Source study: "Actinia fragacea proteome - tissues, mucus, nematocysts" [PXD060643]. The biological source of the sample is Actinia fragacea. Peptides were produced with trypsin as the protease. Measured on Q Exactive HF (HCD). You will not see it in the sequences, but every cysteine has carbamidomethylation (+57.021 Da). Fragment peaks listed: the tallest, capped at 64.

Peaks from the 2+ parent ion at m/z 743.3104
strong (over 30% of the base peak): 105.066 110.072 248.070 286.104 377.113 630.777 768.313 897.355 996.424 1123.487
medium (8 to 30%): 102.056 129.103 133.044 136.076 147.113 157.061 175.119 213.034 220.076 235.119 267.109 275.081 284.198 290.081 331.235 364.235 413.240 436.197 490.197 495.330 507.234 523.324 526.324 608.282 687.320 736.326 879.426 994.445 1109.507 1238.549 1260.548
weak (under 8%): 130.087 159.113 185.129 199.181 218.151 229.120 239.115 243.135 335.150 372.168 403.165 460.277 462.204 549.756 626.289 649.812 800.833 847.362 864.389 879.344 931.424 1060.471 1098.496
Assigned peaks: 175.12 (y1); 335.15 (y2); 436.20 (y3); 507.23 (y4); 608.28 (y5); 768.31 (y6); 897.36 (y7); 996.42 (y8); 1109.51 (y9); 1238.55 (y10); 248.07 (b2); 377.11 (b3); 490.20 (b4); 879.34 (y7-H2O); 220.08 (a2); 462.20 (a4); 229.12 (internal-VE); 243.14 (internal-EL); 290.08 (internal-CE); 403.17 (internal-CEL); 102.06 (imm. E); 133.04 (imm. C(cam))
Candidate sequences: {"SCELVECTATCR": 0.99}
Chemical formula: C56H96N18O23S3
Calculated monoisotopic mass: 1484.6058 Da
Intensity explained: 48%
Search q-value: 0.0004